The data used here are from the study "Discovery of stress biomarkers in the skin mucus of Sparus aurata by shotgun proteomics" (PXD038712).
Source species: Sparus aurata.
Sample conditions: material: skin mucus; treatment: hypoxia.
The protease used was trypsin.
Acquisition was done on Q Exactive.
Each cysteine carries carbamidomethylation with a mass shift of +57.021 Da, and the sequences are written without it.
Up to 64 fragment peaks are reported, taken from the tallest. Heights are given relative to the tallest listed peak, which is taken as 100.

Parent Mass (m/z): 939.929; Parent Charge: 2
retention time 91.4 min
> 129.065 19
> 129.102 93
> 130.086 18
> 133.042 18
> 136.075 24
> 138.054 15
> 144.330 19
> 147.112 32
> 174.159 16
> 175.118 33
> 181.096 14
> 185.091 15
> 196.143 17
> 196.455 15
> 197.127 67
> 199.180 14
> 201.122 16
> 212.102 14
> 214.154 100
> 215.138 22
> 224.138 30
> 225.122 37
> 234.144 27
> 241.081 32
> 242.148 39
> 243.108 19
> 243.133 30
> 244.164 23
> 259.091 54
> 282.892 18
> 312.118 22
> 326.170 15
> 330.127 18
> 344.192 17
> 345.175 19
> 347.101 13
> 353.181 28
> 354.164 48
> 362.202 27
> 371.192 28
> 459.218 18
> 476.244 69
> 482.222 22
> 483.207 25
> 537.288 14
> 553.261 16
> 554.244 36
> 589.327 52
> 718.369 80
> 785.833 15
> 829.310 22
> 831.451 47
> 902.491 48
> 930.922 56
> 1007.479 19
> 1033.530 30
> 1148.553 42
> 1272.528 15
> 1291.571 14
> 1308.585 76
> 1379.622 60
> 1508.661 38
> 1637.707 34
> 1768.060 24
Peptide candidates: {"QLEEACDMALELNQSK": "near certain"}
Share of listed intensity explained: 77%; Bonds covered: 14 of 15; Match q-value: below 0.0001; Order not fixed by the main ion series: Q1-L2
Explained peaks:
mz,ion
214.154,a2
129.102,y1-H2O
718.369,y6
1308.585,y11
476.244,y4
1379.622,y12
930.922,precursor-H2O^2
259.091,int EE
589.327,y5
354.164,b3-NH3
902.491,y8
831.451,y7
1148.553,y10
242.148,b2
1508.661,y13
225.122,b2-NH3
554.244,b5-NH3
1637.707,y14
241.081,int EE-H2O
147.112,y1
1033.530,y9
224.138,b2-H2O
243.133,int LE
353.181,b3-H2O
371.192,b3
362.202,y3
234.144,y2
483.207,b4-NH3
312.118,int EEA-H2O
215.138,int LE-CO
482.222,b4-H2O
243.108,int NQ
345.175,y3-NH3
130.086,y1-NH3
330.127,int EEA
133.042,immonium C(cam)
459.218,y4-NH3
344.192,y3-H2O
553.261,b5-H2O
1272.528,b11-H2O
347.101,int ACD